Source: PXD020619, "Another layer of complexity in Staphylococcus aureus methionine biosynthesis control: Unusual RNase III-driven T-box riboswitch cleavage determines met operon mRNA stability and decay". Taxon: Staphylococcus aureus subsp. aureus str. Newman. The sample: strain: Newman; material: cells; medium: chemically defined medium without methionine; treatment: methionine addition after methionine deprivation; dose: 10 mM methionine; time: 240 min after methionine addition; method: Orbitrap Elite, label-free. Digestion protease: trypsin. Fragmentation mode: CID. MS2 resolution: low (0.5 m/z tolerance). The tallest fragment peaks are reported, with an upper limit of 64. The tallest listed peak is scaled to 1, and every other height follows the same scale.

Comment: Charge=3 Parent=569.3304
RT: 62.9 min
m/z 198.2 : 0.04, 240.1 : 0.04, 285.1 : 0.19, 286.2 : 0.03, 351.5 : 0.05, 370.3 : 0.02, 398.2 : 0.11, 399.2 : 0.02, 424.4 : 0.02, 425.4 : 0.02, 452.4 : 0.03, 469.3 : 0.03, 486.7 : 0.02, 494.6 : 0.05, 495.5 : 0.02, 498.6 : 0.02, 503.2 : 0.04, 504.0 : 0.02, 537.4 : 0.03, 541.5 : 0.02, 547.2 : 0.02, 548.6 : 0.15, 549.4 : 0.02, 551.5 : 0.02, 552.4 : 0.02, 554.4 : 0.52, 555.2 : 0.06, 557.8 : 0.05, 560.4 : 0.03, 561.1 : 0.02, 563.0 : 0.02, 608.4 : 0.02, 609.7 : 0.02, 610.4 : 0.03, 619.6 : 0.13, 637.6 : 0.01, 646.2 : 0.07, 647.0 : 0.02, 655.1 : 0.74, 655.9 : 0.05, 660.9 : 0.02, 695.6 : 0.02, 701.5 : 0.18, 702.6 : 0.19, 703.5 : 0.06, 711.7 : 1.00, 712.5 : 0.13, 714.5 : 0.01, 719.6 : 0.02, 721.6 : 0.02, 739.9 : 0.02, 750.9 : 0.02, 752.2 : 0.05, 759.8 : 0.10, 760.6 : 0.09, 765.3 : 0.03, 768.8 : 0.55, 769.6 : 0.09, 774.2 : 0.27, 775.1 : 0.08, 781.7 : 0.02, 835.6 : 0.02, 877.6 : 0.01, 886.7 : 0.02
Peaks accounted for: 701.5 = y7 | 886.7 = y9 | 619.6 = y12 2+ | 655.1 = y13 2+ | 711.7 = y14 2+ | 768.8 = y15 2+ | 285.1 = b2 | 398.2 = b3 | 469.3 = b4 | 719.6 = b6 | 503.2 = b9 2+ | 702.6 = y14-H2O 2+ | 370.3 = a3 | 759.8 = y15-H2O 2+ or y15-NH3 2+
Peptide candidates:
- (cam)-INIAIHTGKPGMVIGK (0.80)
- none of these (0.20)